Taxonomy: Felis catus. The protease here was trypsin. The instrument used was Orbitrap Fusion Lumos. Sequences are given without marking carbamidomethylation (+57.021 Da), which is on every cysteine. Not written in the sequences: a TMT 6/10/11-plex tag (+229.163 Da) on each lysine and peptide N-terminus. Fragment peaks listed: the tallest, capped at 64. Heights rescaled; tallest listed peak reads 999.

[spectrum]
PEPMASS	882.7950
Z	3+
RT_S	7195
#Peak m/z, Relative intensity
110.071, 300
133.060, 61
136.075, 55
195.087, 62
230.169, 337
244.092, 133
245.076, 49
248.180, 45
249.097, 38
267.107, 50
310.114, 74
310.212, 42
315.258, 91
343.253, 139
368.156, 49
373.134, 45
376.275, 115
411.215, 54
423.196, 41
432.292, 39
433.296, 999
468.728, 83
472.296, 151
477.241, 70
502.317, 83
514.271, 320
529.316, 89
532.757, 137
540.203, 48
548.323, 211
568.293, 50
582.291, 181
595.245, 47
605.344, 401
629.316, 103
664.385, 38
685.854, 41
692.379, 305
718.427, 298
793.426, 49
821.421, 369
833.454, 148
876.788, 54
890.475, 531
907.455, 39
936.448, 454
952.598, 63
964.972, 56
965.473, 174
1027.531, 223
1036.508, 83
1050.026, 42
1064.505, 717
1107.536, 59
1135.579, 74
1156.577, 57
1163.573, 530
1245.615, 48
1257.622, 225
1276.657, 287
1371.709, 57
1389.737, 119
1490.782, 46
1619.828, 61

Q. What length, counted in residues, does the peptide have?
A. The peptide is 20 residues long.

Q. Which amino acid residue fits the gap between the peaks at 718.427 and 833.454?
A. Peak-to-peak difference 115.027; matches aspartate (D), residue mass 115.027.

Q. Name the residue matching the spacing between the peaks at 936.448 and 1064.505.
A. Observed 128.057, residue mass 128.059, matched to glutamine (Q).

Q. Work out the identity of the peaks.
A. imm. H (110.071) | imm. Y (136.075) | internal-HG (195.087) | whole tag (230.169) | internal-DQ (244.092) | internal-ED (245.076) | internal-EH-H2O (249.097) | internal-EH (267.107) | internal-HGD (310.114) | a1 (315.258) | b1 (343.253) | internal-TEH (368.156) | internal-EDQ (373.134) | y1 (376.275) | internal-HGDL (423.196) | y2 (433.296) | b2 (472.296) | y8++ (514.271) | b3 (529.316) | y3 (548.323) | y4 (605.344) | y10++ (629.316) | a4 (664.385) | y11++ (685.854) | b4 (692.379) | y5 (718.427) | a5 (793.426) | b5 (821.421) | y6 (833.454) | precursor-H2O+++ (876.788) | y7 (890.475) | b14++ (907.455) | b6 (936.448) | b15++ (964.972) | y8 (1027.531) | a7 (1036.508) | b17++ (1050.026) | b7 (1064.505) | b18++ (1107.536) | a8 (1135.579) | y9 (1156.577) | b8 (1163.573) | y10 (1257.622) | b9 (1276.657) | b10 (1389.737) | b11 (1490.782) | b12 (1619.828)

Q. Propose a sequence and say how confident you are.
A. IEGYEDQVLITEHGDLGN[+0.9840]GK
Match probability: 99%
Also possible: nothing close

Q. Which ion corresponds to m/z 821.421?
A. m/z 821.421 represents b5, namely the first 5 residues (IEGYE), charge 1+.